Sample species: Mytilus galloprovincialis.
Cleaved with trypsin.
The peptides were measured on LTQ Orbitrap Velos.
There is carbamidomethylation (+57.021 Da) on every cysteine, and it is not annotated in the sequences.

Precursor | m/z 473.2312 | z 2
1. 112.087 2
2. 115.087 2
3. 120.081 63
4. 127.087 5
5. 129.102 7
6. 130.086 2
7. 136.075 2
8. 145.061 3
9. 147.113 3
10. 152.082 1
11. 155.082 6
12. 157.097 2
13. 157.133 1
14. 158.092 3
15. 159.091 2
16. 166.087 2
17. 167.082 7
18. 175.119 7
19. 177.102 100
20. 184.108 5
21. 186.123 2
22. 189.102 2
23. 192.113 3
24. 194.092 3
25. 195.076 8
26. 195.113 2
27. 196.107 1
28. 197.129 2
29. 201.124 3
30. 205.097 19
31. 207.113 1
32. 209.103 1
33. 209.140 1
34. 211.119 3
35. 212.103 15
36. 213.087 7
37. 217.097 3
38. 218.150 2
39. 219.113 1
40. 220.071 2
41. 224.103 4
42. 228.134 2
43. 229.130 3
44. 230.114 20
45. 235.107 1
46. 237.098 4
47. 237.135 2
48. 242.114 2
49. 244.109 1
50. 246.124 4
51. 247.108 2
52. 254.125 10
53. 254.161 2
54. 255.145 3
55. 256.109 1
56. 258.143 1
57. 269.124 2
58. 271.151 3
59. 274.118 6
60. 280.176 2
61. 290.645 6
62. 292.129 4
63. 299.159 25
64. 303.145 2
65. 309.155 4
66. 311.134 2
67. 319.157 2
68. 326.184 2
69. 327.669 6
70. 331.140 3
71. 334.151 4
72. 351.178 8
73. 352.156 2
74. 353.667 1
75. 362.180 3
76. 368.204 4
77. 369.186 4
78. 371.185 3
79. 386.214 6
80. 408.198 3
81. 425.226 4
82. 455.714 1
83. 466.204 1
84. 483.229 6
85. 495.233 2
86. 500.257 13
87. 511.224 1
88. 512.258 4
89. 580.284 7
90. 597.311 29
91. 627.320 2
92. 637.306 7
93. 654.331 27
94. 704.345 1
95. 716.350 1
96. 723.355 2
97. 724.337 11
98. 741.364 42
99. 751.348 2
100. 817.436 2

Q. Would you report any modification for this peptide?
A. No modification to report.

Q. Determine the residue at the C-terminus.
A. N = asparagine.

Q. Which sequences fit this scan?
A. GFSGPNRPN, near certain, 99%

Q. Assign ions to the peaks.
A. {"Imm-R-NH3": 112.09, "Imm-F": 120.08, "internal GP-CO": 127.09, "internal SG": 145.06, "internal GP": 155.08, "a2+": 177.10, "b2+": 205.10, "internal FS-CO": 207.11, "y2-H2O+": 212.10, "y2-NH3+": 213.09, "internal FS-H2O": 217.10, "internal SGP-H2O": 224.10, "y2+": 230.11, "internal FS": 235.11, "internal SGP": 242.11, "internal RP": 254.16, "internal GPN": 269.12, "internal NR": 271.15, "b3-H2O+": 274.12, "y5-NH3++": 290.65, "b3+": 292.13, "y5++": 299.16, "y6-NH3++": 319.16, "y6++": 327.67, "b4-H2O+": 331.14, "y7-H2O++": 362.18, "y3-H2O+": 368.20, "y3-NH3+": 369.19, "y7++": 371.19, "y3+": 386.21, "internal GPNR": 425.23, "y4-NH3+": 483.23, "y4+": 500.26, "y5-NH3+": 580.28, "y5+": 597.31, "y6-NH3+": 637.31, "y6+": 654.33, "b7+": 716.35, "y7-H2O+": 723.36, "y7-NH3+": 724.34, "y7+": 741.36}

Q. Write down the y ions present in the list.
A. y2, y3, y4, y5, y6 and y7.